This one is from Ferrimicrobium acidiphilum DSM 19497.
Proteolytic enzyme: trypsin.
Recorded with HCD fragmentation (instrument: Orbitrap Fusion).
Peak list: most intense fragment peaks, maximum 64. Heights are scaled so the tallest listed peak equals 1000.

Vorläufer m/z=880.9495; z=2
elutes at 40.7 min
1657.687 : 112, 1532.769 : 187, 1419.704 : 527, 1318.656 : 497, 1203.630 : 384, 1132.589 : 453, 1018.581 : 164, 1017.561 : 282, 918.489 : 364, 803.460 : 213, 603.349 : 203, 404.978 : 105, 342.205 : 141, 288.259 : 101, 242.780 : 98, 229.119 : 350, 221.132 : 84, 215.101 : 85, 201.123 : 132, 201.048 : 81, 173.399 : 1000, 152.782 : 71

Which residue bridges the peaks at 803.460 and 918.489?
Gap 115.029: aspartate (D), residue mass 115.027.

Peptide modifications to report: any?
Yes, it bears deamidation on N5.

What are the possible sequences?
- VELTN(+0.98)ADVDTVIDSIR (high, 99%)

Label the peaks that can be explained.
- 201.123: a2
- 229.119: b2
- 342.205: b3
- 603.349: y5
- 803.460: y7
- 918.489: y8
- 1017.561: y9
- 1132.589: y10
- 1203.630: y11
- 1318.656: y12
- 1419.704: y13
- 1532.769: y14

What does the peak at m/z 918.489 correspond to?
At m/z 918.489 the ion is y8, which denotes the last 8 residues (DTVIDSIR), charge 1+.

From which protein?
Trigger factor (tig, A0A0D8FY46), residues 132 to 147.

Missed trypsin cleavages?
No, none.